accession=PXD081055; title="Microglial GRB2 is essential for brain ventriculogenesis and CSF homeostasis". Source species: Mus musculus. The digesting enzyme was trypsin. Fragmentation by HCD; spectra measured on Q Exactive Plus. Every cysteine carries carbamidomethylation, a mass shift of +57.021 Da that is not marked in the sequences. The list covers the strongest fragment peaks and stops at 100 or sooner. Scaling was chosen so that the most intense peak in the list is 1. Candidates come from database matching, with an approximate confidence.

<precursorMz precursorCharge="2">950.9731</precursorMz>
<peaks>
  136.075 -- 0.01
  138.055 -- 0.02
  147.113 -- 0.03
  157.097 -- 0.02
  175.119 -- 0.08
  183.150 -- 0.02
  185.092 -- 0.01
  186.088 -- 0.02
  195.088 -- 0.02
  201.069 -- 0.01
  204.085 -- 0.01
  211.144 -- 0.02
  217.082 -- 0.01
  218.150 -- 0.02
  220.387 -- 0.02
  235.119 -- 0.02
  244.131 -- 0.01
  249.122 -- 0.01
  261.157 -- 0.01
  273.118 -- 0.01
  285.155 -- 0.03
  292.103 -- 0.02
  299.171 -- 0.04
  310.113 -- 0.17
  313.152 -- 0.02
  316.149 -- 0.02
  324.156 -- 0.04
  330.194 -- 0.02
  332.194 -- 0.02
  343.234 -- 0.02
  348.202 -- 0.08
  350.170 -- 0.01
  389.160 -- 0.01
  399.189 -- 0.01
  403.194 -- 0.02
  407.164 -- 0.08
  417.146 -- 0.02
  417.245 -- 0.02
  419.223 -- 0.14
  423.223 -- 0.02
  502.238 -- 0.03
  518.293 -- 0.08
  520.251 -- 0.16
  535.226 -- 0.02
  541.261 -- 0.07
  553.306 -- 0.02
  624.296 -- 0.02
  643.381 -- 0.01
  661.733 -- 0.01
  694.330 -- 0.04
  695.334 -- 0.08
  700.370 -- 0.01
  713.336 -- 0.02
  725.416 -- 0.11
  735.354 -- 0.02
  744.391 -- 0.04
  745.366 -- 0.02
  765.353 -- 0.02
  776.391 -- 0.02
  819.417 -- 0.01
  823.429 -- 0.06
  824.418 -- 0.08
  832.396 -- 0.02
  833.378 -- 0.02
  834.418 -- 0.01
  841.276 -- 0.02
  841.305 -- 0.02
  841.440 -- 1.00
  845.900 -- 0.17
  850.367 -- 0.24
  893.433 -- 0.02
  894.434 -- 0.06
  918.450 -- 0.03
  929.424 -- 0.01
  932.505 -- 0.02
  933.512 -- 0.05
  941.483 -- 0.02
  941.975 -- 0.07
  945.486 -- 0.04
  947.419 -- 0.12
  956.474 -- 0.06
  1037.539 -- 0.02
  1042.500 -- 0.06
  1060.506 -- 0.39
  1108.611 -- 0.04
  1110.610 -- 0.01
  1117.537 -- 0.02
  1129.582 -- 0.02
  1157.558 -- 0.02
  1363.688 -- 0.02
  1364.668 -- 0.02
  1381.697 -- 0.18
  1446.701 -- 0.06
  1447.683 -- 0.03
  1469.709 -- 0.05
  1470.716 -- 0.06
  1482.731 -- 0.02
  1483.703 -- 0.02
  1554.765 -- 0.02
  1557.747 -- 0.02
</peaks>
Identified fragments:
147.11: y1+
218.15: y2+
332.19: y3+
419.22: y4+
518.29: y5+
744.39: y7+
841.44: y8+
956.47: y9+
1381.70: y13+
845.90: y16++
894.43: y17++
211.14: b2+
348.20: b3+
520.25: b5+
745.37: b7+
832.40: b8+
945.49: b9+
1060.51: b10+
1157.56: b11+
1482.73: b14+
823.43: y8-H2O+
824.42: y8-NH3+
1363.69: y13-H2O+
1364.67: y13-NH3+
330.19: b3-H2O+
502.24: b5-H2O+
1042.50: b10-H2O+
183.15: a2+
941.98: precursor-H2O++
186.09: internal NA
195.09: internal HG
235.12: internal PH
273.12: internal SNA
310.11: internal HGD
313.15: internal PQS
316.15: internal SLD
324.16: internal PPE
423.22: internal LDPP
541.26: internal PQSLD
624.30: internal PPEVSN
Interpretation: IPHGDPQSLDPPEVSNAK [99%]
PTMs: none
Chemical formula: C82H129N23O29
Calculated monoisotopic mass: 1899.9327 Da
Precursor error: -0.5 ppm
Matched intensity: 65%
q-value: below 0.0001
Species: Mus musculus
Neutral mass: 1899.932 Da
Stretches of unproven order: G4-D5, P6-Q7, P12-E13